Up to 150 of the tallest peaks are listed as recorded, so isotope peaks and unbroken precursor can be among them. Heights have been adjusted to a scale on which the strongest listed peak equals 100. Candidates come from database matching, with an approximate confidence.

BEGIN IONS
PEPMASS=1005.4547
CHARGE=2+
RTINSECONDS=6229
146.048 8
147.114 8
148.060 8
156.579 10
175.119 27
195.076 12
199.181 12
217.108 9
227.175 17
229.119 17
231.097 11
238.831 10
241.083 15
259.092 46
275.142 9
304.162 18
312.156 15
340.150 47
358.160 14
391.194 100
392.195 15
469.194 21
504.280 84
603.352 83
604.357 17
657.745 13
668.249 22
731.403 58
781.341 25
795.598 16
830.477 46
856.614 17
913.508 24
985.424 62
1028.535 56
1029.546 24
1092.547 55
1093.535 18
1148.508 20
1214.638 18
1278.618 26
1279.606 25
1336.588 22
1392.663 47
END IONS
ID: EEVEMNWDM(ox)VQVLSER
Chance of being right: 99%
Not ruled out: none found
Modified residues: oxidation on M9
Monoisotopic mass: 2008.8870 Da
Share of listed intensity explained: 69%
Bond coverage: 12 of 15
Protein: S1 RNA-binding domain-containing protein 1 (SRBD1, Q8N5C6)
Protein positions: 206-221
Protein's organism: Homo sapiens
Neutral mass: 2008.895 Da
Residues whose order the peaks leave open: E4-M5, D8-M9
What each peak is:
175.119 y1
304.162 y2
391.194 y3
504.280 y4
603.352 y5
731.403 y6
830.477 y7
1092.547 y9
1278.618 y10
1392.663 y11
259.092 b2
358.160 b3
913.508 y8-CH4SO
1028.535 y9-CH4SO
241.083 b2-H2O
340.150 b3-H2O
469.194 b4-H2O
231.097 a2
229.119 int. EV
392.195 y3 isotope
604.357 y5 isotope
1029.546 y9-CH4SO isotope

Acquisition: Origin (species): Homo sapiens. Sample details: strain: COLO320. Digestion enzyme: trypsin. Tandem mass spectra were obtained by HCD.